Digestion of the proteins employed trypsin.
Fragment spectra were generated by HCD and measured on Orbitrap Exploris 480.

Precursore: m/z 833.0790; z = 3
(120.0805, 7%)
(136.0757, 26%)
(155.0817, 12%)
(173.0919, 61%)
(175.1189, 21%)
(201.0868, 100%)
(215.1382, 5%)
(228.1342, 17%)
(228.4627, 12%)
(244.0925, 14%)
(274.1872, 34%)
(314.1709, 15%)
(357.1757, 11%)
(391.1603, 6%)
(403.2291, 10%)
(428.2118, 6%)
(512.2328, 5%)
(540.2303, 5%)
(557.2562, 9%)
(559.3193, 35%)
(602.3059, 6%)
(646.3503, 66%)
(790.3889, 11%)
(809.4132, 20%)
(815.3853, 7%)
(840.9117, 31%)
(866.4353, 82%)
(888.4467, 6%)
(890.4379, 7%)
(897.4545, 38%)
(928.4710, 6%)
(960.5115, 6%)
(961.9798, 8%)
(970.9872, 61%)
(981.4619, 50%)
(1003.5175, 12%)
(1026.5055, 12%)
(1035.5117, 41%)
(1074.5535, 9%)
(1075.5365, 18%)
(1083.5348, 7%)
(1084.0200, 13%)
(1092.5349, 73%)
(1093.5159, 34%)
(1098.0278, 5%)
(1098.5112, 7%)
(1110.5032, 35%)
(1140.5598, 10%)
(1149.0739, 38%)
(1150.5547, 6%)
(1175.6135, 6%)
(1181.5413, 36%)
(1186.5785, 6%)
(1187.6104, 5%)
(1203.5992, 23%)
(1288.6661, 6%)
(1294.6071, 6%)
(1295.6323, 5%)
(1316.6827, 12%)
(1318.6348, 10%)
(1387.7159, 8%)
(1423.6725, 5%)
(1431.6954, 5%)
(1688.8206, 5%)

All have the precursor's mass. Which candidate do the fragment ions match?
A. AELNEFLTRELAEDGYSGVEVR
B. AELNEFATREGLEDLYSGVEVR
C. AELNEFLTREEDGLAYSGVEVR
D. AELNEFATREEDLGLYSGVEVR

The answer is A, AELNEFLTRELAEDGYSGVEVR. Counting the matched b and y ions gives 28 for A, 16 for B, 23 for C and 16 for D.

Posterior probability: 99%
Annotation:
imm(F) 120.0805
imm(Y) 136.0757
a2+ 173.0919
y1+ 175.1189
b2+ 201.0868
int. LT 215.1382
int. LN 228.1342
int. NE 244.0925
y2+ 274.1872
b3+ 314.1709
int. ELN 357.1757
int. NEF 391.1603
y3+ 403.2291
b4+ 428.2118
b5-NH3+ 540.2303
b5+ 557.2562
y5+ 559.3193
b10++ 602.3059
y6+ 646.3503
y14++ 790.3889
y7+ 809.4132
y15++ 840.9117
y8+ 866.4353
y16-H2O++ 888.4467
y16++ 897.4545
y17-H2O++ 961.9798
y17++ 970.9872
y9+ 981.4619
y18-H2O++ 1026.5055
y18++ 1035.5117
b9+ 1074.5535
y19-H2O++ 1083.5348
y19-NH3++ 1084.0200
y19++ 1092.5349
y10+ 1110.5032
y20-NH3++ 1140.5598
y20++ 1149.0739
y11+ 1181.5413
b10-NH3+ 1186.5785
b10+ 1203.5992
b11+ 1316.6827
b12+ 1387.7159
y13+ 1423.6725
b15+ 1688.8206